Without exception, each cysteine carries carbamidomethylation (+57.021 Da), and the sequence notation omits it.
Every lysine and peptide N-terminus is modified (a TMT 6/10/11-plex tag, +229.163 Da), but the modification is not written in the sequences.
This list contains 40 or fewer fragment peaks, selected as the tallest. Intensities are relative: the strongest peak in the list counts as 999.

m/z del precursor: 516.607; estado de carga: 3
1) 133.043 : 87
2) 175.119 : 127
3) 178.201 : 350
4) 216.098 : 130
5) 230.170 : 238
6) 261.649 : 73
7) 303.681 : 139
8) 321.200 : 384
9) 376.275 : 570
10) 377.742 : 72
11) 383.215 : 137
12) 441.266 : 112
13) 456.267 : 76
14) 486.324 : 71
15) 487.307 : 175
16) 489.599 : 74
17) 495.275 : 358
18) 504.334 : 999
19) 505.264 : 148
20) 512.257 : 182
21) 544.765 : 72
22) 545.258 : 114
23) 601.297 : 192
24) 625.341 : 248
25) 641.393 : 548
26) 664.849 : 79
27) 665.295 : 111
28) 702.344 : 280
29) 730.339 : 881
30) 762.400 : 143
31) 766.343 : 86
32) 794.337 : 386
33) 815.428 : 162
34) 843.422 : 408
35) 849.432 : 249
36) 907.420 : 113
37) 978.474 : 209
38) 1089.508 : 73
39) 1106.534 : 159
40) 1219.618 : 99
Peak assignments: {"133.043": "immonium C(cam)", "230.170": "tag ion", "321.200": "y3^2", "376.275": "y1", "377.742": "y4^2", "441.266": "b3-CH4SO", "486.324": "y2-H2O", "487.307": "y2-NH3", "495.275": "parent-CH4SO^3", "504.334": "y2", "505.264": "b3", "601.297": "b4-CH4SO", "641.393": "y3", "665.295": "b4", "730.339": "b5-CH4SO", "766.343": "a5", "794.337": "b5", "843.422": "b6-CH4SO", "907.420": "b6"}
Top candidate: GM[+15.9949]ACEIHQK (prob. 99%)
PTMs: oxidation on M2
Calculated mass: 1546.8002 Da
Intensity explained: 65%
Bond coverage: 6 of 8
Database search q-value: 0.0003

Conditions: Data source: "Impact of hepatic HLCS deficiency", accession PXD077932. The sample is from Mus musculus. Experimental condition: run type: fraction series; material: liver; genotype: Hlcs floxed; time: 24 h fasted; tmt mix: eGFP-injected control and iCre-injected Hlcs liver knockout; fraction: 16. Proteolytic enzyme: trypsin. Peptides were fragmented with HCD and the spectra were recorded on Orbitrap Fusion Lumos.